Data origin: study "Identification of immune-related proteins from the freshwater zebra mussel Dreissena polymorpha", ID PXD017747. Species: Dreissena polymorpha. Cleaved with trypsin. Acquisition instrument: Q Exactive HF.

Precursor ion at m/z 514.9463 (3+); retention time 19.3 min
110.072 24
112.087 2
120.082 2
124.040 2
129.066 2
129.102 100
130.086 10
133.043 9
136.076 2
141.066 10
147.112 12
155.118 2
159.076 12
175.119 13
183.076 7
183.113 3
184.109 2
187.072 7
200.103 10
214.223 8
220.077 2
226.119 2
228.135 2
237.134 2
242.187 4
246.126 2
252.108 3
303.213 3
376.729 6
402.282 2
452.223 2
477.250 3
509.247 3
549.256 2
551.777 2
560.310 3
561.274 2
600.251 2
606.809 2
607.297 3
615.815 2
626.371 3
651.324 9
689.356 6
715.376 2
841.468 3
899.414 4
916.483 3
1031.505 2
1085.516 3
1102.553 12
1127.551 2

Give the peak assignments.
- y1 +K, 147.112
- y5, 560.310
- y6 +E, 689.356
- y8 +NL, 916.483
- y9 +D, 1031.505
- y10 +A, 1102.553
- y10++, 551.777
- y11++ +Q, 615.815
- y12++ +A, 651.324
- y13++ +K, 715.376
- y13+++, 477.250
- b2 +LK, 242.187
- y1-H2O, 129.102
- y1-NH3, 130.086
- y10-NH3, 1085.516
- y11-H2O++, 606.809
- y11-NH3++, 607.297
- immonium R-NH3, 112.087

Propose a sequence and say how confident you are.
LKAQADNLEREGAK
Chance of being right: 0.99